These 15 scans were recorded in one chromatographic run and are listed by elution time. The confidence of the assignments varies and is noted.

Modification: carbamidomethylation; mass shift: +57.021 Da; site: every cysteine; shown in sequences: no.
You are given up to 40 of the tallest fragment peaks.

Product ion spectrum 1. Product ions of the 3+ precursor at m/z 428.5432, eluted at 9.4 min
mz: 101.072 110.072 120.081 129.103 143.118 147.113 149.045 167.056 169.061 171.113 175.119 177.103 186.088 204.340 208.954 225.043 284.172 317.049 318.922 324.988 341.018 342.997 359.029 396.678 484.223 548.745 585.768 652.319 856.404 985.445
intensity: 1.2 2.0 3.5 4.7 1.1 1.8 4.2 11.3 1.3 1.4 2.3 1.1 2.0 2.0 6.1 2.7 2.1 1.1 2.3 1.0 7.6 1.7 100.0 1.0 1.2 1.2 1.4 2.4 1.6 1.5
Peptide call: LGQEGFGSSHHK 0.90
Annotation: 101.072 immonium Q | 110.072 immonium H | 120.081 immonium F | 129.103 y1-H2O | 143.118 a2 | 147.113 y1 | 171.113 b2 | 284.172 y2 | 484.223 y9-H2O^2 | 548.745 y10-NH3^2 | 585.768 y11^2 | 652.319 y6 | 856.404 y8 | 985.445 y9

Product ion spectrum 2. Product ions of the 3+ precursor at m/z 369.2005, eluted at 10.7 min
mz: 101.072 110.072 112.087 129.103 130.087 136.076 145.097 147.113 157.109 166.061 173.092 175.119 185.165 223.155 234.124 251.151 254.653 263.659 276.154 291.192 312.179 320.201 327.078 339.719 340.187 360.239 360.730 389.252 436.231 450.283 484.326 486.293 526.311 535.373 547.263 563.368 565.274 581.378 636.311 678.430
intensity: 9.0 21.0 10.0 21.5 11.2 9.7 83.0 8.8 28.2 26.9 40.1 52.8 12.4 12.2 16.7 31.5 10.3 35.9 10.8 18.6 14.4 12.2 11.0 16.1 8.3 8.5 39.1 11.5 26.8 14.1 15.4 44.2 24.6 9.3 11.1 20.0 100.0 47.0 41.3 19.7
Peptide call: TTAEKVDSVR 0.60
Annotation: 112.087 immonium R-NH3 | 157.109 y1-H2O | 175.119 y1

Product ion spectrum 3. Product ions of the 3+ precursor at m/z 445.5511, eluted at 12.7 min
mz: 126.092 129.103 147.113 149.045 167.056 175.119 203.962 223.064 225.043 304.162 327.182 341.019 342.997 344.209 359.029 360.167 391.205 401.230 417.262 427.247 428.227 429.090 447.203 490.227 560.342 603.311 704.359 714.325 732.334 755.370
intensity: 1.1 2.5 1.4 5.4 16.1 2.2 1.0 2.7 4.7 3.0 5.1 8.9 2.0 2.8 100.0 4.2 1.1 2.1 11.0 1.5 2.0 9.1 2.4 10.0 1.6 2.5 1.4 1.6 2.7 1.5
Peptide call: KGTCPSTLGEER 0.90
Annotation: 175.119 y1 | 304.162 y2 | 447.203 b4 | 490.227 y4 | 603.311 y5 | 704.359 y6 | 714.325 b7-H2O | 732.334 b7

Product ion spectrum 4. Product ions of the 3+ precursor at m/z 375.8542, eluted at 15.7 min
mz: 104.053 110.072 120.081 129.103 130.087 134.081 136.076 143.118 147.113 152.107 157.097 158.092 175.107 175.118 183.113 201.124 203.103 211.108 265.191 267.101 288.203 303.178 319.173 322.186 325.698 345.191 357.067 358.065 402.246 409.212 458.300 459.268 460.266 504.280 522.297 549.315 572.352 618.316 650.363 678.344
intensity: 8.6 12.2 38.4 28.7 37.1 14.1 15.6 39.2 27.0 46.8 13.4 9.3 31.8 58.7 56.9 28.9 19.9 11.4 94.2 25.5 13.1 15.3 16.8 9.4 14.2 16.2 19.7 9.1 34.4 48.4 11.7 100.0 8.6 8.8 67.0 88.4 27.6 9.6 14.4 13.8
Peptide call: ALHVCPESGR 0.90
Annotation: 110.072 immonium H | 158.092 y1-NH3 | 175.118 y1 | 319.173 y3 | 322.186 b3 | 678.344 b6

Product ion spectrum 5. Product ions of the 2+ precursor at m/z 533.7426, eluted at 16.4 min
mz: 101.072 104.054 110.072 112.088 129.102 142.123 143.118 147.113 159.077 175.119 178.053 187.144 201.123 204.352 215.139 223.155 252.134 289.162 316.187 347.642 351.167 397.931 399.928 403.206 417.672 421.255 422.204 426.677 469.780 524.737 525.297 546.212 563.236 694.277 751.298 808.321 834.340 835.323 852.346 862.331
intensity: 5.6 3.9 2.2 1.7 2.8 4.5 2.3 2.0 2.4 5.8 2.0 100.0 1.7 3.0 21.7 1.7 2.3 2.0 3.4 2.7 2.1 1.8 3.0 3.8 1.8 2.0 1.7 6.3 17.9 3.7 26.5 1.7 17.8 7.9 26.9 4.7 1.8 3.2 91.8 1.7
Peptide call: TITGMCNNR 0.99
Annotation: 104.054 immonium M | 112.088 immonium R-NH3 | 159.077 int TG | 175.119 y1 | 187.144 a2 | 215.139 b2 | 289.162 y2 | 316.187 b3 | 347.642 y5^2 | 403.206 y3 | 417.672 y7-H2O^2 | 426.677 y7^2 | 524.737 parent-H2O^2 | 546.212 y4-NH3 | 563.236 y4 | 694.277 y5 | 751.298 y6 | 834.340 y7-H2O | 835.323 y7-NH3 | 852.346 y7

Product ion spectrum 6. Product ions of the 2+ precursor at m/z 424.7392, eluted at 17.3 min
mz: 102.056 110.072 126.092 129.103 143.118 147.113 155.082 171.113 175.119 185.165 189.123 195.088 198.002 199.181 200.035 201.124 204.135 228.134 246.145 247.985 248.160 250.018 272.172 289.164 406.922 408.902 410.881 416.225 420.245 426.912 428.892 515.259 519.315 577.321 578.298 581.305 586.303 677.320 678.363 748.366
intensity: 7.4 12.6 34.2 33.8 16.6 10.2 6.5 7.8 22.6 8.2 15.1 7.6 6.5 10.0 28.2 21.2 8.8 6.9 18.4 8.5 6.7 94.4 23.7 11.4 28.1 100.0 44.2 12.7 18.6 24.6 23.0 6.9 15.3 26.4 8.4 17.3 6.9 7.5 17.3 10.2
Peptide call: ESIVATTK 0.90
Annotation: 102.056 a1 | 129.103 y1-H2O | 147.113 y1 | 248.160 y2 | 416.225 parent-NH3^2 | 420.245 y4 | 519.315 y5

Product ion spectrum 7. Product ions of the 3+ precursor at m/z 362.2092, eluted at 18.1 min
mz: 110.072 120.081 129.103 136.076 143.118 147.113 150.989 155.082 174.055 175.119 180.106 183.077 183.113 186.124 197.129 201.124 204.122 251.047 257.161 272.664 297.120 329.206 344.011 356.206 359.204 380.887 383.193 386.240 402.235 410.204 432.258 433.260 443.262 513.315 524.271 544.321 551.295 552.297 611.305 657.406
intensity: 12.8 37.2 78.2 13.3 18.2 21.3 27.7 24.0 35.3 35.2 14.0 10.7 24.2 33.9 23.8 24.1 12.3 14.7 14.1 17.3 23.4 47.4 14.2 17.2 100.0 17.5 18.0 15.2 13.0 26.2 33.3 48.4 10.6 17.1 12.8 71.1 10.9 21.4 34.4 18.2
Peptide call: QADIIGKPSR 0.99
Annotation: 175.119 y1 | 180.106 y3^2 | 183.077 b2-NH3 | 272.664 y5^2 | 297.120 b3-H2O | 329.206 y6^2 | 356.206 parent-H2O^3 | 359.204 y3 | 410.204 b4-H2O | 443.262 y8^2 | 524.271 b5-NH3 | 544.321 y5 | 657.406 y6

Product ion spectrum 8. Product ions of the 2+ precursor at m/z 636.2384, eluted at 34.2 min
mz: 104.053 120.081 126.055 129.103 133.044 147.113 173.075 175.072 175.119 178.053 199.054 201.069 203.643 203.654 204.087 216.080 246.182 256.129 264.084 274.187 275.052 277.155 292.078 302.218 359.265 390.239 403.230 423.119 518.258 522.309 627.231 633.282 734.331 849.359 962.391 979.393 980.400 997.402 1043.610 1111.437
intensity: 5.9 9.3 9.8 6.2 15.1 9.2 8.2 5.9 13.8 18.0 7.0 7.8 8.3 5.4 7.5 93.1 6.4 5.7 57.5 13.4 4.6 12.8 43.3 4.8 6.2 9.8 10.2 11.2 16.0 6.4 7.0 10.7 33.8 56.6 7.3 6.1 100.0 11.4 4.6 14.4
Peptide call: CMMDTDDEVR 0.99
Annotation: 104.053 immonium M | 133.044 a1 | 175.119 y1 | 264.084 a2 | 274.187 y2 | 292.078 b2 | 403.230 y3 | 423.119 b3 | 518.258 y4 | 627.231 parent-H2O^2 | 633.282 y5 | 734.331 y6 | 849.359 y7 | 962.391 y8-H2O | 980.400 y8 | 1111.437 y9

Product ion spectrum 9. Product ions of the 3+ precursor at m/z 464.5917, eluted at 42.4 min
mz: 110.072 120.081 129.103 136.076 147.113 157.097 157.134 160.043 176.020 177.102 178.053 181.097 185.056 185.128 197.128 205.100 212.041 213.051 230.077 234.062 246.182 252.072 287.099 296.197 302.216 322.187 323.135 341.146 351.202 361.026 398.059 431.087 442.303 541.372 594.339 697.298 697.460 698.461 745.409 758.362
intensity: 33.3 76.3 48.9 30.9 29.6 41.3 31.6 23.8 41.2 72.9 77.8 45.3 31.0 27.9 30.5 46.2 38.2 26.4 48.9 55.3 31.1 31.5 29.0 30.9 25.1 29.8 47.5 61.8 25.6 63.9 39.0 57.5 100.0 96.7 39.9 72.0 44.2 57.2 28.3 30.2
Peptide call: GFQRPVYLFHK 0.60
Annotation: 110.072 immonium H | 120.081 immonium F | 129.103 y1-H2O | 136.076 immonium Y | 147.113 y1 | 177.102 a2 | 205.100 b2 | 594.339 y9^2
Probable co-eluting peptide: DNGVVPVVK [z=2] - 230.077 b2 | 246.182 y2 | 287.099 b3 | 442.303 y4 | 541.372 y5 | 697.460 y7

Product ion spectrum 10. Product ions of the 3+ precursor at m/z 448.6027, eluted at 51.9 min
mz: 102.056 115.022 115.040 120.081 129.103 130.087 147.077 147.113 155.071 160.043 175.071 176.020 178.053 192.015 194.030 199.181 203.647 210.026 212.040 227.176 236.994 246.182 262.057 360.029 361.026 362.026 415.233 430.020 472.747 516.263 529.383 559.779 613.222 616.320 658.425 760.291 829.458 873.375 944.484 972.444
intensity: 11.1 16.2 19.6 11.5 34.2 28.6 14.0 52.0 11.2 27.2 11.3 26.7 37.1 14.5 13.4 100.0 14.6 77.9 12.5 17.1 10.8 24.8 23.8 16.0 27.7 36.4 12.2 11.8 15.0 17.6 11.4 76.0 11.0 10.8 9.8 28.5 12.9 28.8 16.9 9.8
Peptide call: unknown

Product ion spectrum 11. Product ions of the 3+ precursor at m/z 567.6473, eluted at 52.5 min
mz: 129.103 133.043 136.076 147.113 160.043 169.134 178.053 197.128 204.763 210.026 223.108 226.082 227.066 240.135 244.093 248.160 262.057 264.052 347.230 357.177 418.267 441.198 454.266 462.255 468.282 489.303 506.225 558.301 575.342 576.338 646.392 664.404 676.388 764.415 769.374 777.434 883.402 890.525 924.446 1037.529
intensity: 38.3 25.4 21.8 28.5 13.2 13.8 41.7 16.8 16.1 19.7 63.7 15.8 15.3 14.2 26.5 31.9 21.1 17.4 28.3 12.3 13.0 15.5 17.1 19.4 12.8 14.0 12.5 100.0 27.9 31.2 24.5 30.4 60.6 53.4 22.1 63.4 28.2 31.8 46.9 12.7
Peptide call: EKPLPVICSTSAASLK 0.99
Annotation: 129.103 y1-H2O | 133.043 immonium C(cam) | 147.113 y1 | 240.135 b2-H2O | 347.230 y3 | 418.267 y4 | 468.282 b4 | 489.303 y5 | 576.338 y6 | 646.392 b6-H2O | 664.404 b6 | 764.415 y8 | 777.434 y15-H2O^2 | 924.446 y9 | 1037.529 y10

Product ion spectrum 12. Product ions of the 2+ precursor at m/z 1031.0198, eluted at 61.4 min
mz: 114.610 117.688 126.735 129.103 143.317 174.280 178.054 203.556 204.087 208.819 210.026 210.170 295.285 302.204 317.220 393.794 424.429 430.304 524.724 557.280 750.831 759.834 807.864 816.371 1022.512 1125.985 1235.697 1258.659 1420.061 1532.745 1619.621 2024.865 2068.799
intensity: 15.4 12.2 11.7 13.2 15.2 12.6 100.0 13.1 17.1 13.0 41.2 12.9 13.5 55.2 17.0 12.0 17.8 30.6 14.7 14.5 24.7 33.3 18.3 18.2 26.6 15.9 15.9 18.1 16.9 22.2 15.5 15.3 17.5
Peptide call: KGTEICNYSYSNTILAVK 0.90
Annotation: 129.103 y1-H2O | 317.220 y3 | 430.304 y4 | 750.831 b13-H2O^2 | 759.834 b13^2 | 807.864 b14-NH3^2 | 816.371 b14^2 | 1022.512 parent-NH3^2 | 1258.659 y11 | 1532.745 y13

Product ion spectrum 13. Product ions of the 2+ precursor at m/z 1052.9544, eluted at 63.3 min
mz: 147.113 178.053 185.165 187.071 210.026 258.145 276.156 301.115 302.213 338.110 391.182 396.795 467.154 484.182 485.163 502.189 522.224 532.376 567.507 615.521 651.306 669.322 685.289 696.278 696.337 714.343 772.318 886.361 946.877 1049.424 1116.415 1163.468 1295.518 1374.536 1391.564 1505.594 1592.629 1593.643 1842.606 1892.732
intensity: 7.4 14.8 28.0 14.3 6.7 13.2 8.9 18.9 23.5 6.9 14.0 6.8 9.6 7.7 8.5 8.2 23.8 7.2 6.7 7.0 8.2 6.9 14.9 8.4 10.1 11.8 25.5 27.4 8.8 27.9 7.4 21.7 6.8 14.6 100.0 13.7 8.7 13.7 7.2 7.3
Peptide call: LVGGGESNPMNYNSYMDEK 0.99
Annotation: 147.113 y1 | 185.165 a2 | 187.071 int GE | 258.145 y2-H2O | 276.156 y2 | 301.115 int GGGE | 391.182 y3 | 522.224 y4 | 685.289 y5 | 696.278 y11^2 | 696.337 b8-H2O | 714.343 b8 | 772.318 y6 | 886.361 y7 | 946.877 y17^2 | 1049.424 y8 | 1163.468 y9 | 1374.536 y11-NH3 | 1391.564 y11 | 1505.594 y12 | 1592.629 y13 | 1593.643 y13+i | 1892.732 y17

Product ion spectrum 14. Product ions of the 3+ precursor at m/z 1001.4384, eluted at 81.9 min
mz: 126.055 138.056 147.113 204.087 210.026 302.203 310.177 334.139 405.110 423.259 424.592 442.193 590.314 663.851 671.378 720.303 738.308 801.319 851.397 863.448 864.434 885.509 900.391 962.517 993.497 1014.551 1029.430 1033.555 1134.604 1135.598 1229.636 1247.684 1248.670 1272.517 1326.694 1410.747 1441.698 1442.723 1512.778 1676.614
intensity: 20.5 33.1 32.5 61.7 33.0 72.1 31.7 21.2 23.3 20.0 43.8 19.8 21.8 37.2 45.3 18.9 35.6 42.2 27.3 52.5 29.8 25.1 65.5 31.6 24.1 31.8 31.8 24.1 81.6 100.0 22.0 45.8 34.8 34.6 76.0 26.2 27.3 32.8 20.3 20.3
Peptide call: LGHMACMVENECEDPSQETITFLYK 0.99
Annotation: 147.113 y1 | 310.177 y2 | 405.110 int CED | 423.259 y3 | 442.193 int PSQE | 663.851 y11^2 | 671.378 y5 | 801.319 b7 | 885.509 y7 | 900.391 b8 | 1014.551 y8 | 1029.430 b9 | 1229.636 y10 | 1272.517 b11 | 1326.694 y11 | 1676.614 b14

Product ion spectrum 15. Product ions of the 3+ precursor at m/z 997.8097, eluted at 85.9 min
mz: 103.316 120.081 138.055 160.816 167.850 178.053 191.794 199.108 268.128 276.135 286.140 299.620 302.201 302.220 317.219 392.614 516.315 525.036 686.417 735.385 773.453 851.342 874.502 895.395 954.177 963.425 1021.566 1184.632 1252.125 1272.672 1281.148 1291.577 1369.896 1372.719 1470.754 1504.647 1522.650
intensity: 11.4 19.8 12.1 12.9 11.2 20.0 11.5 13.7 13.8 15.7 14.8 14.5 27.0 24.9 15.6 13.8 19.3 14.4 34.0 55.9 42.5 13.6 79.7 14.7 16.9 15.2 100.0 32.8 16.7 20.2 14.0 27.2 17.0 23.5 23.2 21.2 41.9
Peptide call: SSGGSGGGPLSHFYSGSPTSYFTSGLQAGLK 0.90
Annotation: 120.081 immonium F | 199.108 int PT | 268.128 int SPT-H2O | 286.140 int SPT | 317.219 y3 | 516.315 y5 | 686.417 y7 | 735.385 y14^2 | 773.453 y8 | 874.502 y9 | 895.395 b20-H2O^2 | 963.425 b12-H2O | 1021.566 y10 | 1184.632 y11 | 1291.577 b14 | 1372.719 y13 | 1504.647 b17-H2O | 1522.650 b17

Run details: The sample originates from Homo sapiens. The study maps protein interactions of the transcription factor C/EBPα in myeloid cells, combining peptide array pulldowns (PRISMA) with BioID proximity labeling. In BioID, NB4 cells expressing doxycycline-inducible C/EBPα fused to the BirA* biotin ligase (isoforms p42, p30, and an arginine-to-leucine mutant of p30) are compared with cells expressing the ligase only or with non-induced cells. Proteins were cut into peptides with trypsin. Spectra were acquired by HCD fragmentation.